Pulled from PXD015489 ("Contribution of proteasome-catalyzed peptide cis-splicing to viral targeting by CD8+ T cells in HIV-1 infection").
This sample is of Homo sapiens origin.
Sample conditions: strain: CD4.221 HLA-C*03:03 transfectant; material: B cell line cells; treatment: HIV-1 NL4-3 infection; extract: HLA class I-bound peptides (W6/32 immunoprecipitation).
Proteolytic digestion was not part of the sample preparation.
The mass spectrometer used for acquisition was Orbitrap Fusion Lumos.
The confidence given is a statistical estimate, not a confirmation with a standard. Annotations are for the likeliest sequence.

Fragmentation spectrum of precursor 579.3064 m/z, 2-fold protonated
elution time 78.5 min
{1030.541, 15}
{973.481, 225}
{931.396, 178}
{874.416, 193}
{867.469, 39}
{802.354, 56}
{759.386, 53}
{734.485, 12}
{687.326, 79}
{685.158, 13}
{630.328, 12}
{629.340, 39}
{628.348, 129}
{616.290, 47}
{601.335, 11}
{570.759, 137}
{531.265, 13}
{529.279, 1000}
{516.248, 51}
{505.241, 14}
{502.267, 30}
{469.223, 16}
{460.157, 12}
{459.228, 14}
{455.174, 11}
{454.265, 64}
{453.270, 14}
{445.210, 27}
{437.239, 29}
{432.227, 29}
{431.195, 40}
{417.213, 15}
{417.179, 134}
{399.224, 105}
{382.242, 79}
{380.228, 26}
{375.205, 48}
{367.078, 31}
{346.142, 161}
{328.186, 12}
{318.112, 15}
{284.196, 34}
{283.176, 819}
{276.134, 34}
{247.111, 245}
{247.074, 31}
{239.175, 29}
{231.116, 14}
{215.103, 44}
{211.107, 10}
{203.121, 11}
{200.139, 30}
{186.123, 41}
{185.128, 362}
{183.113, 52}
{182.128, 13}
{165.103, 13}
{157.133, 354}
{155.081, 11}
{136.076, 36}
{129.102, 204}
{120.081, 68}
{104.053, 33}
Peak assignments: y2 +PM 247.111; y3 +K 375.205; y4 +G 432.227; y5 +P 529.279; y6 +V 628.348; y7 +M 759.386; y8 +D 874.416; y9 +V 973.481; b2 +AI 185.128; b3 +V 284.196; b4 +D 399.224; a2 157.133; int PG 155.081; int GK 186.123; int MV-28 203.121; int VD 215.103; int MV 231.116; int DM 247.074; int PGK 283.176; int IVD 328.186; int VDM 346.142; int PGKP 380.228; int VPGK 382.242; int VDMV 445.210; int IVDM 459.228; imm(M) 104.053
Match: AIVDMVPGKPM, probability 99%
Modified residues: none | Molecular formula: C51H88N12O14S2 | Calculated monoisotopic mass: 1156.5984 Da | Cleavages seen: 8 of 10 | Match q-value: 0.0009 | Neutral mass: 1156.598 Da